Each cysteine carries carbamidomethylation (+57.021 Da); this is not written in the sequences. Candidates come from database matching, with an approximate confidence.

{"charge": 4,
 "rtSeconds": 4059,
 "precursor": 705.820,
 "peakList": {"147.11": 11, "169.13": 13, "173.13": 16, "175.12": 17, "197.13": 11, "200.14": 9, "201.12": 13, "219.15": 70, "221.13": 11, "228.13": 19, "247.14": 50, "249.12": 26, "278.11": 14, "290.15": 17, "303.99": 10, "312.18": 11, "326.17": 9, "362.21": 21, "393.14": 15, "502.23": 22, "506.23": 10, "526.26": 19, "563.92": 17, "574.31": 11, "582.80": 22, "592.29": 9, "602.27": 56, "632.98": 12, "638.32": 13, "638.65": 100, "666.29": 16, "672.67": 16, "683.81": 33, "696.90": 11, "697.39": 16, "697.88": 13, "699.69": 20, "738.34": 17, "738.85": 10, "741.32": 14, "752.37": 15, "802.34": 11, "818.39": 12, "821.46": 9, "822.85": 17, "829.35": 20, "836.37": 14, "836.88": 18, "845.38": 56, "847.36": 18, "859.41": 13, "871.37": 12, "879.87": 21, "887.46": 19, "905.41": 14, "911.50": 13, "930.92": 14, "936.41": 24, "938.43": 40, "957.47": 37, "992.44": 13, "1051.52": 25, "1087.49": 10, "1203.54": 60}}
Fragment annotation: 147.11 is y1 | 326.17 is y5-H2O²⁺ | 563.92 is y14³⁺ | 666.29 is b6-H2O | 829.35 is b7-H2O | 836.37 is y14-H2O²⁺ | 836.88 is y14-NH3²⁺ | 845.38 is y14²⁺ | 847.36 is b7 | 930.92 is y16²⁺ | 1087.49 is y9
Plausible peptides: {"QATYGYYLGNPTEFQDTSDHHTFK": "low, 60%", "anything else": "low, 40%"}
Measured neutral mass: 2819.251 Da
Likely also present: FVINYDYPNSSEDYVHR, 3+, precursor 706.66. Ions: 175.12 is y1 | 247.14 is b2 | 312.18 is y2 | 574.31 is y4 | 752.37 is b6 | 905.41 is y7 | 992.44 is y8 | 1203.54 is y10

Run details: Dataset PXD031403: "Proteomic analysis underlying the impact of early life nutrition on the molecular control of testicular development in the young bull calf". In terms of species, the sample is from Bos taurus. Conditions of this sample: material: testes parenchyma. Proteins were digested with trypsin. Mass spectrometer Q Exactive, fragmentation HCD.